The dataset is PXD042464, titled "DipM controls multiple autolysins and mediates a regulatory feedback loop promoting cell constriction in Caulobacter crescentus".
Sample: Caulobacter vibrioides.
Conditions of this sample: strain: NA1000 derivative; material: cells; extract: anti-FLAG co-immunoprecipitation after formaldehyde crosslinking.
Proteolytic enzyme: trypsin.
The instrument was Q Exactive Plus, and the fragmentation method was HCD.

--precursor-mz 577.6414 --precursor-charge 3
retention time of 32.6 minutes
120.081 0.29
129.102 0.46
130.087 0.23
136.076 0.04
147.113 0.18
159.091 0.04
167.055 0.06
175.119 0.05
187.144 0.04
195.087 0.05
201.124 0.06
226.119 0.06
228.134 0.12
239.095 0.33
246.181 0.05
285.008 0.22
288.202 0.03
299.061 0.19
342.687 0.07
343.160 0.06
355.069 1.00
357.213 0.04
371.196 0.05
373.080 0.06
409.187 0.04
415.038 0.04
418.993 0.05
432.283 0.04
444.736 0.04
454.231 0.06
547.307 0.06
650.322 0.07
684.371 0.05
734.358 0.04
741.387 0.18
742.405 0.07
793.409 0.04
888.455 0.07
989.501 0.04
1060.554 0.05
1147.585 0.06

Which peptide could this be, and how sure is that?
  KDLNLSATFGHDVSVK | 0.99

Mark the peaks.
{"Imm-F": 120.081, "y1-H2O": 129.102, "y1-NH3": 130.087, "y1": 147.113, "b2-H2O": 226.119, "y2": 246.181, "y6 2+": 342.687, "internal-DLN": 343.160, "b3": 357.213, "y7 2+": 371.196, "y4": 432.283, "y8 2+": 444.736, "b4-NH3": 454.231, "y5": 547.307, "b12 2+": 650.322, "y6": 684.371, "b14-H2O 2+": 734.358, "y7": 741.387, "b7": 742.405, "y15-NH3 2+": 793.409, "y8": 888.455, "y9": 989.501, "y10": 1060.554, "y11": 1147.585}

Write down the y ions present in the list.
y1, y2, y4, y5, y6, y7, y8, y9, y10 and y11.